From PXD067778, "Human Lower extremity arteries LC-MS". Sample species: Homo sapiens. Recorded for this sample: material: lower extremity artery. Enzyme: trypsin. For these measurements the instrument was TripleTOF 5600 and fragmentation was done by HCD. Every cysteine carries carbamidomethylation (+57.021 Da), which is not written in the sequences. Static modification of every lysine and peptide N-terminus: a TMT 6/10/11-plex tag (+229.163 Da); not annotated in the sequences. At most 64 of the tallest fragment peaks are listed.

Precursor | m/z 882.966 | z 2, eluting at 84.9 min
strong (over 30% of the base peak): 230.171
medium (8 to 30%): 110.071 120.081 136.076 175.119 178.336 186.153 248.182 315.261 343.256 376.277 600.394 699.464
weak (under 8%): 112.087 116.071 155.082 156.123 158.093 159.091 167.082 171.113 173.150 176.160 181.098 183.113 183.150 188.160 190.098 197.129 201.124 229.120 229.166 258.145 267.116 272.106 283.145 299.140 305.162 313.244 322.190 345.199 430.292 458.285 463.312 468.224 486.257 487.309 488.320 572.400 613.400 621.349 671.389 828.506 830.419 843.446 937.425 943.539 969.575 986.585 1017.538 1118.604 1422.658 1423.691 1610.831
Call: ISGLVEGTMYYFR
Match confidence: near certain
Elemental formula: C79[13C]4H126N17[15N]O22S
Calculated mass: 1763.9119 Da
Bonds covered: 9 of 12
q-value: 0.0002
Measured neutral mass: 1763.917 Da
Residues whose order the peaks leave open: G7-T8, M9-Y11
Marked peaks: tag ion 230.17, immonium Y 136.08, y1 175.12, immonium F 120.08, a1 315.26, b4 600.39, b1 343.26, b5 699.46, b3 487.31, a4 572.40, int. SGL 258.15, y7 937.43, y2-17 305.16, b6 828.51, y1-17 158.09, b8 986.59, y3-17 468.22, b2 430.29, y12 1422.66, immonium R-17 112.09, y2 322.19